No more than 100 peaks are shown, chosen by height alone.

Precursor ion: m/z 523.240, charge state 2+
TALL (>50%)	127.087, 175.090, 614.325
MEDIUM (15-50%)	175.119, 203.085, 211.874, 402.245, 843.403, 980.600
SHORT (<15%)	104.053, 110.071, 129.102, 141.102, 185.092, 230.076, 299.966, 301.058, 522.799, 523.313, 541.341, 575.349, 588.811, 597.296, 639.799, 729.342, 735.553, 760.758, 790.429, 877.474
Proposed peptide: AMNDPDINR (confidence 99%)
Calculated monoisotopic mass: 1044.4658 Da
Share of listed intensity explained: 52%
Bond coverage: 4 of 8
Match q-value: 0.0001
From protein: Uncharacterized protein YrhD (yrhD, O05396)
Protein positions: 133-141
Species: Bacillus subtilis
Fragment annotation: 614.325: y5 | 175.090: a2 | 843.403: y7 | 402.245: y3 | 203.085: b2 | 175.119: y1 | 104.053: imm M | 230.076: int(ND) | 597.296: y5-NH3

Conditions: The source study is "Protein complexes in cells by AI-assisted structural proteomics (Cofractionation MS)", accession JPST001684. Source organism: Bacillus subtilis subsp. subtilis str. 168. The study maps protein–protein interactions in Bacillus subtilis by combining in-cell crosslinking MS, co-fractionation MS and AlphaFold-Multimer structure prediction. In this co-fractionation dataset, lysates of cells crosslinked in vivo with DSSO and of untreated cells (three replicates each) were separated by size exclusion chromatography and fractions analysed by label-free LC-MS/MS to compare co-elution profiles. Sample details: strain: 168. The digest was prepared with trypsin. Instrument of acquisition: Q Exactive.